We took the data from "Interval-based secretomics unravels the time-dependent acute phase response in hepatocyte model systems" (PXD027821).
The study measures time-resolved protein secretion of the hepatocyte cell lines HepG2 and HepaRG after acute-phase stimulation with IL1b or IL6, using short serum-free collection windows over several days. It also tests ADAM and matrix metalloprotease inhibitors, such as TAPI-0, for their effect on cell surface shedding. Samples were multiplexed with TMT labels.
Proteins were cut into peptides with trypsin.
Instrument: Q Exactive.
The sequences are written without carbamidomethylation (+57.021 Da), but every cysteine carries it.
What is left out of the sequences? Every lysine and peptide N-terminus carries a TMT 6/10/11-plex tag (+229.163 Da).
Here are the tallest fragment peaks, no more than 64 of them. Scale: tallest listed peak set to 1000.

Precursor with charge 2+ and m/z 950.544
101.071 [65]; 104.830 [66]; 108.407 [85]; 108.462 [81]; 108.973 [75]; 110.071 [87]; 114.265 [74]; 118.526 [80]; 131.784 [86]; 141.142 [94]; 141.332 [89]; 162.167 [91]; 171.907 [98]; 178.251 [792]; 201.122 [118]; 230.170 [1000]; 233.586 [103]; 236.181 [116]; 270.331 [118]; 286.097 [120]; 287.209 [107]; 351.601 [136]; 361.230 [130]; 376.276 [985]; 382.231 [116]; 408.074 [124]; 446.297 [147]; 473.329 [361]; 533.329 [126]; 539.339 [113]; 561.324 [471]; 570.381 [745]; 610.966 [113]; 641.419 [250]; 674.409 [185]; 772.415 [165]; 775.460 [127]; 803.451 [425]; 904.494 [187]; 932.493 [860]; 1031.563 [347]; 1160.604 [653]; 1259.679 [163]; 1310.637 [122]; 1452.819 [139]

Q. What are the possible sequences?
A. PFSIEEVEVAPPK
P(correct): 99%
Not ruled out: nothing close

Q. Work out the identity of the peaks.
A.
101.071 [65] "unknown"; 104.830 [66] "unknown"; 108.407 [85] "unknown"; 108.462 [81] "unknown"; 108.973 [75] "unknown"; 110.071 [87] "unknown"; 114.265 [74] "unknown"; 118.526 [80] "unknown"; 131.784 [86] "unknown"; 141.142 [94] "unknown"; 141.332 [89] "unknown"; 162.167 [91] "unknown"; 171.907 [98] "unknown"; 178.251 [792] "unknown"; 201.122 [118] "int. SI"; 230.170 [1000] "whole tag"; 233.586 [103] "unknown"; 236.181 [116] "unknown"; 270.331 [118] "unknown"; 286.097 [120] "unknown"; 287.209 [107] "unknown"; 351.601 [136] "unknown"; 361.230 [130] "unknown"; 376.276 [985] "y_1"; 382.231 [116] "unknown"; 408.074 [124] "unknown"; 446.297 [147] "a_2"; 473.329 [361] "y_2"; 533.329 [126] "a_3"; 539.339 [113] "unknown"; 561.324 [471] "b_3"; 570.381 [745] "y_3"; 610.966 [113] "unknown"; 641.419 [250] "y_4"; 674.409 [185] "b_4"; 772.415 [165] "unknown"; 775.460 [127] "a_5"; 803.451 [425] "b_5"; 904.494 [187] "a_6"; 932.493 [860] "b_6"; 1031.563 [347] "b_7"; 1160.604 [653] "b_8"; 1259.679 [163] "b_9"; 1310.637 [122] "unknown"; 1452.819 [139] "unknown"

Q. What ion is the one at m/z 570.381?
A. m/z 570.381 is labelled y_3, which refers to the last 3 residues (PPK), charge 1+.

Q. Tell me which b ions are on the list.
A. b3, b4, b5, b6, b7, b8 and b9.